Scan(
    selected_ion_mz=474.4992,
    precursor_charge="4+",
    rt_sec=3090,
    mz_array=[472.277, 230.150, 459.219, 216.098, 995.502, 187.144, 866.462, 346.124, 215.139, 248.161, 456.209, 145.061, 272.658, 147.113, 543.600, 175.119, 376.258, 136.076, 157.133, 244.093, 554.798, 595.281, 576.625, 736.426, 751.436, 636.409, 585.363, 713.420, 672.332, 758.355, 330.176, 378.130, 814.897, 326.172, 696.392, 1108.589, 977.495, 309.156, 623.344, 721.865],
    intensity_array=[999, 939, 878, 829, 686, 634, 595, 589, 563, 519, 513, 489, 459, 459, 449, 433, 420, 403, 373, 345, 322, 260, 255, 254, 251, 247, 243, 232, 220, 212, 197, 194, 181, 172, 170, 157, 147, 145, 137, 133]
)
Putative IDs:
1. SKNEISGALEDDFLKTK [almost certain]
Chemical formula: C82H135N21O30
Error: -0.4 ppm
Source protein: NKAP domain containing 1 (Nkapd1, E9PUQ3)
Residues: 75-91
Protein's organism: Mus musculus
Stretches of unproven order: S1-N3, I5-A8, F13-L14
Peak labels:
147.113 y1 +K
248.161 y2 +T
376.258 y3 +K
636.409 y5 +FL
751.436 y6 +D
866.462 y7 +D
995.502 y8 +E
1108.589 y9 +L
554.798 y9++
330.176 b3 +SKN
459.219 b4 +E
230.150 y2-H2O
977.495 y8-H2O
216.098 internal SGA
378.130 internal DDF

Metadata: Sample origin: Mus musculus. The sample: material: nuclear extract; extract: GFP-trap immunoprecipitate. Cleavage enzyme: trypsin. MS/MS on Q Exactive HF-X, fragmentation by HCD.